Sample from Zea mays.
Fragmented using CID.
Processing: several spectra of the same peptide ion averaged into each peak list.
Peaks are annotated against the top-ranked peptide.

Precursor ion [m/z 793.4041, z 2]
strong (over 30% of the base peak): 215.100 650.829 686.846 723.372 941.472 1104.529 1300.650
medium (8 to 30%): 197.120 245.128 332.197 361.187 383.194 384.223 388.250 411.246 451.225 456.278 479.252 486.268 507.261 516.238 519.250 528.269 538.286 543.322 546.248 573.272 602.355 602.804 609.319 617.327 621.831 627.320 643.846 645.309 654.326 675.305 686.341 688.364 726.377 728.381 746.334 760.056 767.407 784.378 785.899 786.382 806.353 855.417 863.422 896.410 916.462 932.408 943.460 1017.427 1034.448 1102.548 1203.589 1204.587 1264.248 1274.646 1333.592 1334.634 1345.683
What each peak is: 538.29 (y4), 609.32 (y5 +A), 723.37 (y6 +N), 941.47 (y8 +FA), 1104.53 (y9 +Y), 1203.59 (y10 +V), 1300.65 (y11 +P), 650.83 (y11^2), 686.34 (y12^2 +A), 215.10 (b2 +VD), 383.19 (b4 +AP), 645.31 (b6 +VY), 863.42 (b8 +FA), 627.32 (b6-H2O), 617.33 (a6), 784.38 (parent-H2O^2)
Ranking:
1. VDAPVYFANASYLR [0.99]
Molecular formula: C74H108N18O21
Theoretical neutral mass: 1584.7936 Da
Order not shown by the fragments: V1-D2, F7-A8, S11-R14